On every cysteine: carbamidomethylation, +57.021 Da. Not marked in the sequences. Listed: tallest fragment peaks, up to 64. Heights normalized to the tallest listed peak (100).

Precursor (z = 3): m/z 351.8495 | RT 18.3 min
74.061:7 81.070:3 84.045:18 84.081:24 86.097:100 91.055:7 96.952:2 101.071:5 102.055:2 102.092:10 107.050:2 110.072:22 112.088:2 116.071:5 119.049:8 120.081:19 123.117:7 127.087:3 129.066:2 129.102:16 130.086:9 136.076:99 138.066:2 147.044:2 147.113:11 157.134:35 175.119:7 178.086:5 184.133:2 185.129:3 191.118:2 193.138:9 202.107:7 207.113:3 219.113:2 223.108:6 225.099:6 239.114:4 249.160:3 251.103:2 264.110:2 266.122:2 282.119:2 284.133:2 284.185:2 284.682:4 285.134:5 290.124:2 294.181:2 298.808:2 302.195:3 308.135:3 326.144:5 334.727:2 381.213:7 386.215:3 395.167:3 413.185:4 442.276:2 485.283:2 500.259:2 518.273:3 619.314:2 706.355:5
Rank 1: ALYSTHSFK [99%]
Mods: none; Chemical formula: C49H72N12O14; Theoretical neutral mass: 1052.5291 Da; Precursor mass error: -2.3 ppm; Intensity explained: 71%; Measured neutral mass: 1052.527 Da
Labelled peaks:
74.06	y1 2+
84.08	imm. K-NH3
86.10	imm. L/I
110.07	imm. H
120.08	imm. F
129.10	y1-H2O
130.09	y1-NH3
136.08	imm. Y
147.11	y1
157.13	a2
185.13	b2
223.11	int(YS-CO)
225.10	int(HS)
239.11	int(TH)
251.10	int(YS)
294.18	y2
308.14	int(STH-H2O)
326.14	int(STH)
381.21	y3
500.26	y4-H2O
518.27	y4
619.31	y5
706.36	y6

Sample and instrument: Cleaved with trypsin. Peptides were fragmented with HCD.